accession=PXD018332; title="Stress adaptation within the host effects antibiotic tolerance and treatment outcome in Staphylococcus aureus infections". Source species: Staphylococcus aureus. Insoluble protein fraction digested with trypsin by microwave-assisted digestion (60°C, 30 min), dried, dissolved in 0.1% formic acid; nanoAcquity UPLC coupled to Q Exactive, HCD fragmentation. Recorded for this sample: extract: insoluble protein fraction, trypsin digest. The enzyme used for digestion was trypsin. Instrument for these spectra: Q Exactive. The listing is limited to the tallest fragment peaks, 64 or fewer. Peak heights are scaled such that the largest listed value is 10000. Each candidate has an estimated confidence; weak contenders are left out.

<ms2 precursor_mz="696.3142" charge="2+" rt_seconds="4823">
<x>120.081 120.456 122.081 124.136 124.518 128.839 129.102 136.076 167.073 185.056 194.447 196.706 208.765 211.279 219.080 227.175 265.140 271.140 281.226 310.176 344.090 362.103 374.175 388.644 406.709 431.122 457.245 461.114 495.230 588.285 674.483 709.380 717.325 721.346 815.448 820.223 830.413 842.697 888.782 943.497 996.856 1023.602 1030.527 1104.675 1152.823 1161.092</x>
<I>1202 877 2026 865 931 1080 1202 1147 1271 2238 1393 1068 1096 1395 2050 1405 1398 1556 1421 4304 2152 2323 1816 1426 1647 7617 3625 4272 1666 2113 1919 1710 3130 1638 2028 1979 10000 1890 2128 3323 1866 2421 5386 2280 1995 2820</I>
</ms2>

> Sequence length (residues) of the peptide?
Peptide length = 11 residues.

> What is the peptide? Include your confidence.
DDMSIIEMFYK
Estimated confidence: 0.99

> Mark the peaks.
120.08 [immonium F], 129.10 [y1-H2O], 136.08 [immonium Y], 219.08 [internal MS], 227.18 [internal II], 310.18 [y2], 344.09 [b3-H2O], 362.10 [b3], 374.18 [internal IEM], 406.71 [y6-H2O++], 431.12 [b4-H2O], 457.25 [y3], 588.29 [y4], 717.33 [y5], 830.41 [y6], 943.50 [y7], 1030.53 [y8]